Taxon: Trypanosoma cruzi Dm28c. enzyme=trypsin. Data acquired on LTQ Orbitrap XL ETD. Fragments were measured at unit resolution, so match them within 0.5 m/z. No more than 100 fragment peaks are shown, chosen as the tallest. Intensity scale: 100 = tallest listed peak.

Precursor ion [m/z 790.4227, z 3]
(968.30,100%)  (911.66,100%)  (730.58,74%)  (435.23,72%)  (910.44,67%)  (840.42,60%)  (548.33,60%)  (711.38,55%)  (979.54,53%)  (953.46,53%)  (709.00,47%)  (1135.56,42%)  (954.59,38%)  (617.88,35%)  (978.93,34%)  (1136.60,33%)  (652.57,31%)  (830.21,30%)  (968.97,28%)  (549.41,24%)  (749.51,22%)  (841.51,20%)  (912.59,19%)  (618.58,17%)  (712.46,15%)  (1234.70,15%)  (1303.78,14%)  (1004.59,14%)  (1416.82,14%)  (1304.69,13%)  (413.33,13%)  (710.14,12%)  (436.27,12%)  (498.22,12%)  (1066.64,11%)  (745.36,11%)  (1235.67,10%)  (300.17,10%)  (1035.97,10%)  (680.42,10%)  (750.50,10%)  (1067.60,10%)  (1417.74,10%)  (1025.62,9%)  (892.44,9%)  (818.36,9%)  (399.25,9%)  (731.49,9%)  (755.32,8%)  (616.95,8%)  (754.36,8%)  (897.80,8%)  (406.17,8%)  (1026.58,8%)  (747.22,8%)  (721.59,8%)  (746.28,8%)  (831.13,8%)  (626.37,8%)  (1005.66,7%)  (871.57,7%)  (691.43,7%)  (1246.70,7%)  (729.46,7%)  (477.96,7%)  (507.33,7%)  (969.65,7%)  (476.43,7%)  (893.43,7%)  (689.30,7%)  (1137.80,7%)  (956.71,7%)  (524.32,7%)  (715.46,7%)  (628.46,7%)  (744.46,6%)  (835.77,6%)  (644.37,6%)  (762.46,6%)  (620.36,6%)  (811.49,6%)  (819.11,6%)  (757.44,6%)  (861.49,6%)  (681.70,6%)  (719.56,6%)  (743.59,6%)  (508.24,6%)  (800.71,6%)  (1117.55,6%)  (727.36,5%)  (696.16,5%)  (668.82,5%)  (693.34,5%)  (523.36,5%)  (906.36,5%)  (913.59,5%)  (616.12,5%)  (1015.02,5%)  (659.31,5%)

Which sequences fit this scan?
* LWLPADDVPQPAILEYIPYR - 0.99

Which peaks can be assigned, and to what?
b2	300.17
b3	413.33
y3	435.23
y3 M+1	436.27
y4	548.33
y4 M+1	549.41
b11++	616.95
y10++	617.88
b12++	652.57
y5-H2O	693.34
b13++	709.00
y5	711.38
y5 M+1	712.46
y12++	730.58
b7	811.49
b15++	830.21
y6	840.42
y6 M+1	841.51
b8-H2O	892.44
b8	910.44
b16++	911.66
y7	953.46
y7 M+1	954.59
b17++	968.30
y17++	978.93
y18++	1035.97
y8	1066.64
b10-H2O	1117.55
b10	1135.56
b10 M+1	1136.60
y10	1234.70
y10 M+1	1235.67
b12	1303.78
b12 M+1	1304.69
b13	1416.82
b13 M+1	1417.74

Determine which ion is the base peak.
Identity of m/z 968.30: b17++ - the first 17 residues (LWLPADDVPQPAILEYI), charge 2+.